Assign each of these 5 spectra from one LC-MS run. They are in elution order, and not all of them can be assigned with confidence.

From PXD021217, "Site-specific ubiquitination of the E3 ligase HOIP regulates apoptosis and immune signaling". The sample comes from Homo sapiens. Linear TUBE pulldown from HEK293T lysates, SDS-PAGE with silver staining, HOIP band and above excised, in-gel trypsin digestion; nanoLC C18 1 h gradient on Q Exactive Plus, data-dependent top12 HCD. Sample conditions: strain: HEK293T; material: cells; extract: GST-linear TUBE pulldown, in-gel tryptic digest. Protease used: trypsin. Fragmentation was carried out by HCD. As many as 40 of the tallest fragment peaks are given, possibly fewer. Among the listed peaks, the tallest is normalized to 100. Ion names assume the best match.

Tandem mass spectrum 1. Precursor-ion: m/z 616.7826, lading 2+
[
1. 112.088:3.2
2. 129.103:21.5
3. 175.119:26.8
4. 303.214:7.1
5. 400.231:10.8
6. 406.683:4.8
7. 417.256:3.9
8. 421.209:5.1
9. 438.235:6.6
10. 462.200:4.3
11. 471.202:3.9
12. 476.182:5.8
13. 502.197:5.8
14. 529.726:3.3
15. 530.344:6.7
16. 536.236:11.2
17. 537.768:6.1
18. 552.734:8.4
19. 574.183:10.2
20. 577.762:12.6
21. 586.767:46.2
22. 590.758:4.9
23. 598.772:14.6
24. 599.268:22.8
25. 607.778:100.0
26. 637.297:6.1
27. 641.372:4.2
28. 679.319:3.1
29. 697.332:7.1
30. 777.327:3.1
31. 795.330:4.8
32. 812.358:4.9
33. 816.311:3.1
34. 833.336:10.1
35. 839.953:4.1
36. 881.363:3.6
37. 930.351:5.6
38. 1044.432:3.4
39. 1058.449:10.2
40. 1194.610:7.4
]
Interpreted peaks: 175.119 y1 +R, 303.214 y2 +K, 417.256 y3 +N, 530.344 y4 +I, 697.332 y5 +E(+37.95), 812.358 y6 +D, 406.683 y6++, 471.202 y7++ +E, 552.734 y8++ +Y, 421.209 b3 +KYE, 536.236 b4 +D, 816.311 b6 +E(+37.95)I, 930.351 b7 +N, 1058.449 b8 +K, 529.726 b8++, 400.231 y3-NH3, 679.319 y5-H2O, 795.330 y6-NH3, 462.200 y7-H2O++, 607.778 precursor-H2O++, 112.088 immonium R-NH3
Best match: KYEDEINKR with a calcium ion in place of two protons (+37.947 Da); the site is not settled [fairly high, 90%]

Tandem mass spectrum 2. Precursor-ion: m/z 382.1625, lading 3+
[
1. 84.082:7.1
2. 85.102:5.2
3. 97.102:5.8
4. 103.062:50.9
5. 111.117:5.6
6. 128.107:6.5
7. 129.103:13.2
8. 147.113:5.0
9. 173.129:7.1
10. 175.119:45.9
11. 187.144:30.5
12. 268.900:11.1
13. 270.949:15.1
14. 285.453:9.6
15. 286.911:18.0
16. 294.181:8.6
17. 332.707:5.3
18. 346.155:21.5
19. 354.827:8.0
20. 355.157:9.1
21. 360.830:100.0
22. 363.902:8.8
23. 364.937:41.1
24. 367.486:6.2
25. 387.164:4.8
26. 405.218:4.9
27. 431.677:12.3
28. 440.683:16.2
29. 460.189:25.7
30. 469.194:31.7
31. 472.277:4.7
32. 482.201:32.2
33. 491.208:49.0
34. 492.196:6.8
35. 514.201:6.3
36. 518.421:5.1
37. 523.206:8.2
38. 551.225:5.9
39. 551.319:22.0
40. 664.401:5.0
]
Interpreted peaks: none
Best match: unknown

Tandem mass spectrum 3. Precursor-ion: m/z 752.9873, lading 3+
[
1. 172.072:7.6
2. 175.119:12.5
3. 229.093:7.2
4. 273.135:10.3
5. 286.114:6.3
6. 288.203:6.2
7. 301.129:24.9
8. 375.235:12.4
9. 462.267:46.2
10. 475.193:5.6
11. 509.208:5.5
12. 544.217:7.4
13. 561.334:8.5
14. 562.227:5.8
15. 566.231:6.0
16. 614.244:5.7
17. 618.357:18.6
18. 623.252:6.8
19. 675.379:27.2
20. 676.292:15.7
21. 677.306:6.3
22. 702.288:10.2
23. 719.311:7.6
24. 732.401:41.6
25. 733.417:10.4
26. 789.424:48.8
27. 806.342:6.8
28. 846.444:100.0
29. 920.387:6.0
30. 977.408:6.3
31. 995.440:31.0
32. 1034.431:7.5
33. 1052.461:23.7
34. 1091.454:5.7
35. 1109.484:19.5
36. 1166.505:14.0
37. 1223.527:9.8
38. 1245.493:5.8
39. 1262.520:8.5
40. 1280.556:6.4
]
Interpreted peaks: 175.119 y1 +R, 288.203 y2 +L, 375.235 y3 +S, 462.267 y4 +S, 561.334 y5 +V, 618.357 y6 +G, 675.379 y7 +G, 732.401 y8 +G, 789.424 y9 +G, 846.444 y10 +G, 995.440 y11 +C[+45.9877], 1052.461 y12 +G, 1109.484 y13 +G, 1166.505 y14 +G, 1223.527 y15 +G, 1280.556 y16 +G, 301.129 b2 +HY, 475.193 b4 +SS, 562.227 b5 +S, 719.311 b6 +R[+0.9840], 806.342 b7 +S, 920.387 b9 +GG, 977.408 b10 +G, 1034.431 b11 +G, 1091.454 b12 +G, 1262.520 b15 +GGG, 229.093 b4-H2O++, 544.217 b5-H2O, 702.288 b6-NH3, 509.208 b11-NH3++, 566.231 b13-NH3++, 1245.493 b15-NH3, 623.252 b15-NH3++, 273.135 a2, 172.072 GGG internal
Best match: HYSSSR[+0.9840]SGGGGGGGGC[+45.9877]GGGGGVSSLR [low, 40%]

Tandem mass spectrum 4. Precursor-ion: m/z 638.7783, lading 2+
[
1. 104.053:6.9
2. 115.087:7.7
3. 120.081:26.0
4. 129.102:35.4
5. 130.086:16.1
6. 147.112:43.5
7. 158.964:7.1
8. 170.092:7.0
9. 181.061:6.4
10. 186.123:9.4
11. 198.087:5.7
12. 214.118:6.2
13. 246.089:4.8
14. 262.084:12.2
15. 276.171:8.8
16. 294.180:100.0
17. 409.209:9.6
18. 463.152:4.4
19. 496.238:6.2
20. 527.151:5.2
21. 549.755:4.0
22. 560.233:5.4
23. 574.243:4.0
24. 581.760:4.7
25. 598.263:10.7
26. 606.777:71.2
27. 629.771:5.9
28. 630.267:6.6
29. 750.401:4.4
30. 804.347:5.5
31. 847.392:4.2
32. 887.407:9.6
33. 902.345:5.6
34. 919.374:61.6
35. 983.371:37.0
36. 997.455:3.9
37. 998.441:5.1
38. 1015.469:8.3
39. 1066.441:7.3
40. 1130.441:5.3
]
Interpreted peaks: 147.112 y1 +K, 294.180 y2 +F, 409.209 y3 +D, 750.401 y6 +LVE, 887.407 y7 +D(+21.98), 1015.469 y8 +Q, 581.760 y9++ +M(+15.99), 262.084 b2 +NM(+15.99), 527.151 b4 +QD(+21.98), 983.371 b8, 1130.441 b9 +F, 129.102 y1-H2O, 130.086 y1-NH3, 276.171 y2-H2O, 997.455 y8-H2O, 998.441 y8-NH3, 549.755 y9-CH4SO++, 198.087 b2-CH4SO, 463.152 b4-CH4SO, 804.347 b7-CH4SO, 919.374 b8-CH4SO, 1066.441 b9-CH4SO, 606.777 precursor-CH4SO++, 629.771 precursor-H2O++, 630.267 precursor-NH3++, 104.053 immonium M, 120.081 immonium F
Best match: NM(+15.99)QDLVEDFK with a sodium ion in place of a proton (+21.982 Da); the site is not settled [fairly high, 90%]

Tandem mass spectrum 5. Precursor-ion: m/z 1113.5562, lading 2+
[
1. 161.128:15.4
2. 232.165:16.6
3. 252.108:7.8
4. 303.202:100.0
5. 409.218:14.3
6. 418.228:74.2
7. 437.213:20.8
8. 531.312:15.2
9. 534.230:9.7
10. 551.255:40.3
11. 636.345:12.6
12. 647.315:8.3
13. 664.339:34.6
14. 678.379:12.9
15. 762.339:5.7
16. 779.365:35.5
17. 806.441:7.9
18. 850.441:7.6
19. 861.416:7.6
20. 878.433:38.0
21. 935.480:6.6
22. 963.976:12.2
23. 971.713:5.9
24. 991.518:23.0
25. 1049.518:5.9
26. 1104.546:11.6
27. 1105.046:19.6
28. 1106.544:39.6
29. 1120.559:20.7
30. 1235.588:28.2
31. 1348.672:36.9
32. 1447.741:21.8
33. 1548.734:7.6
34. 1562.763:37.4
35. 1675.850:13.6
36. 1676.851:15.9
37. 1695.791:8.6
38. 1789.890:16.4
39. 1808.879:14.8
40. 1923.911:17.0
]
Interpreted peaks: 1562.763 y14, 1675.850 y15 +I, 1789.890 y16 +N, 963.976 y17++ +H, 437.213 b4, 551.255 b5 +N, 664.339 b6 +I, 534.230 b5-NH3, 647.315 b6-NH3, 409.218 a4, 636.345 a6, 1104.546 precursor-H2O++, 1105.046 precursor-NH3++, 1676.851 y15 iso1
Best match: LGEHNIEVLEGN(+0.98)EQFINAAK [very low, 25%]; or LGEHNIEVLEGNEQ(+0.98)FINAAK [very low, 15%]; or LGEHNIEVLEGNEQFIN(+0.98)AAK [very low, 10%]
The fragments leave the site open.